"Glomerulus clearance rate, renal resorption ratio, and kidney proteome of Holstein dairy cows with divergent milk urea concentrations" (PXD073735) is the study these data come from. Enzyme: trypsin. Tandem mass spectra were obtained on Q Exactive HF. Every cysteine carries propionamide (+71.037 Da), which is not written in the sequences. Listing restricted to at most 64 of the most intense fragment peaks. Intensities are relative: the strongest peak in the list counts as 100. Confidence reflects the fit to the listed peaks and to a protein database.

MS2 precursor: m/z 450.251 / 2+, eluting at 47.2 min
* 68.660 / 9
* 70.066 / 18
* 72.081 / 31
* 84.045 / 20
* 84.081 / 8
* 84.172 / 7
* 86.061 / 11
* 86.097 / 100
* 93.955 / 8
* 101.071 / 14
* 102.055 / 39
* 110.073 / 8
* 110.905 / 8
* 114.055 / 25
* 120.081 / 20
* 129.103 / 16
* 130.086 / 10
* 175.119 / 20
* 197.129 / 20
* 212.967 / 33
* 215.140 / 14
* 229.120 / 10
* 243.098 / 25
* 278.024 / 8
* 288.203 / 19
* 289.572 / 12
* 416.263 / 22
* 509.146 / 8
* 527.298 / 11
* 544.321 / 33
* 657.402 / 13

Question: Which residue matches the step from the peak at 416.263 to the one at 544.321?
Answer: The residue mass of glutamine (Q) is 128.059, which matches the gap of 128.058.

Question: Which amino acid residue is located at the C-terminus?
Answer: R, that is, arginine.

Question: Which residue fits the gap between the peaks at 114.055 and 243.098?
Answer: The spacing comes out at 129.043. That corresponds to glutamate (E), residue mass 129.043.

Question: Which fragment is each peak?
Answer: 175.119 -> y1 +R, 288.203 -> y2 +L, 416.263 -> y3 +Q, 544.321 -> y4 +Q, 657.402 -> y5 +L, 114.055 -> b1 +(ac)-A, 243.098 -> b2 +E, 527.298 -> y4-NH3, 86.061 -> a1, 84.045 -> Imm-E-H2O, 86.097 -> Imm-L/I, 101.071 -> Imm-Q, 102.055 -> Imm-E

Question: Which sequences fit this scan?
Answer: (ac)-AELQQLR
P(correct): 0.99